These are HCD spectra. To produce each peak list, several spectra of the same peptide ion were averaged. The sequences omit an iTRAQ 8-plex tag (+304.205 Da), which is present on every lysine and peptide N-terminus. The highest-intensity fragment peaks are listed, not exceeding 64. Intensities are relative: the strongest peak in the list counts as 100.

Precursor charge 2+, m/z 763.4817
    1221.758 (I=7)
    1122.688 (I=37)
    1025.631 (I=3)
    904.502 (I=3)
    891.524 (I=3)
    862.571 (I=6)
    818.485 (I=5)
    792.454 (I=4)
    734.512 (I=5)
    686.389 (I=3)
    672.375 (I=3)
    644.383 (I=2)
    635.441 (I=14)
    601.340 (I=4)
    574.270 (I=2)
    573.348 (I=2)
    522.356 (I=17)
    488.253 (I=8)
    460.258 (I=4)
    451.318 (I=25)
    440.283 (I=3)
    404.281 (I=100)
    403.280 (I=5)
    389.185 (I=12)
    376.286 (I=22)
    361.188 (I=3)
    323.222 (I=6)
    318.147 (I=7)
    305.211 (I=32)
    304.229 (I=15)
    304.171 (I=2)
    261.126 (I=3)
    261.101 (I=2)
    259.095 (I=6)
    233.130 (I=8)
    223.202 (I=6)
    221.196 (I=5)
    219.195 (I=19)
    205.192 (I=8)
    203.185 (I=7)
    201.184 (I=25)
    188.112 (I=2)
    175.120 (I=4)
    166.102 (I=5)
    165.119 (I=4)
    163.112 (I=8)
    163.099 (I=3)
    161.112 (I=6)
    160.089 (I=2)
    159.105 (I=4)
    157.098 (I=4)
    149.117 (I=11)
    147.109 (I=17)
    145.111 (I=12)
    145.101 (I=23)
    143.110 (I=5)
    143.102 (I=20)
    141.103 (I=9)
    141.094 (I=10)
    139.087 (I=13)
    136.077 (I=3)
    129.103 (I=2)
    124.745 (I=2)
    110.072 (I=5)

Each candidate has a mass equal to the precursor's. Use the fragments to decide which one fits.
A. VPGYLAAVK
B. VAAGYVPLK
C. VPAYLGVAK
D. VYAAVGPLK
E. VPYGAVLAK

E, i.e. VPYGAVLAK. b and y ions matched: 5 for A, 3 for B, 5 for C, 3 for D and 11 for E.

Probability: 0.99
Peak assignments:
| m/z | ion |
|---|---|
| 451.318 | y1 |
| 522.356 | y2 |
| 635.441 | y3 |
| 734.512 | y4 |
| 403.280 | y5^2 |
| 862.571 | y6 |
| 1025.631 | y7 |
| 1122.688 | y8 |
| 404.281 | b1 |
| 792.454 | b5 |
| 891.524 | b6 |
| 376.286 | a1 |
| 318.147 | internal PYG |
| 389.185 | internal PYGA |
| 488.253 | internal PYGAV |
| 601.340 | internal PYGAVL |
| 136.077 | imm(Y) |
| 305.211 | intact tag |